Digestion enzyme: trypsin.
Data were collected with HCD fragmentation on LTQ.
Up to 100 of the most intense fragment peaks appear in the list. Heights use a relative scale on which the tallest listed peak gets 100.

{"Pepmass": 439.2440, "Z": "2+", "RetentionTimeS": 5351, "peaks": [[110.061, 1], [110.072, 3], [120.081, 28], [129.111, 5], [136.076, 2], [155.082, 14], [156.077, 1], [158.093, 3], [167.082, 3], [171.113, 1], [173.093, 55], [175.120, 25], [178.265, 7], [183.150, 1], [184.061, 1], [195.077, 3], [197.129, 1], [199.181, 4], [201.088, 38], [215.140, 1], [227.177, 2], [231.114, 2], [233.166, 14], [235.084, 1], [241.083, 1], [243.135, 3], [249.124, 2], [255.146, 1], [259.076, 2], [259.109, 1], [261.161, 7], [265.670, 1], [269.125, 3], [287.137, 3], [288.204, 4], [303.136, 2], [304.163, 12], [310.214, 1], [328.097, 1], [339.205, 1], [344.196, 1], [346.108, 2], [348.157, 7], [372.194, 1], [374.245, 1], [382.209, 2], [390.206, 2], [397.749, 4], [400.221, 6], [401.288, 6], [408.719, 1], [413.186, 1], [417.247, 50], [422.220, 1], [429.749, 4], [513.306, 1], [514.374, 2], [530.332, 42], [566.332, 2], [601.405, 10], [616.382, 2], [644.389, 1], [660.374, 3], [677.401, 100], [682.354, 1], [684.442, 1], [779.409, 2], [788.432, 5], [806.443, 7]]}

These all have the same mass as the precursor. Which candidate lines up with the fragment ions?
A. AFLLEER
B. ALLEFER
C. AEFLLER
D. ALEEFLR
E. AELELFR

C fits best. Looking at matched b and y ions, we get 3 for A, 3 for B, 10 for C, 3 for D and 5 for E.

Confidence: 99%
Annotated peaks:
- 120.081: F immonium
- 158.093: y1-NH3
- 173.093: a2
- 175.120: y1
- 199.181: LL-CO internal
- 201.088: b2
- 215.140: LE-CO internal
- 227.177: LL internal
- 233.166: FL-CO internal
- 243.135: LE internal
- 261.161: FL internal
- 265.670: y4(2+)
- 287.137: y2-NH3
- 304.163: y2
- 339.205: y5(2+)
- 348.157: b3
- 372.194: EFL-H2O internal
- 374.245: FLL internal
- 390.206: EFL internal
- 400.221: y3-NH3
- 417.247: y3
- 513.306: y4-NH3
- 530.332: y4
- 660.374: y5-NH3
- 677.401: y5
- 788.432: y6-H2O
- 806.443: y6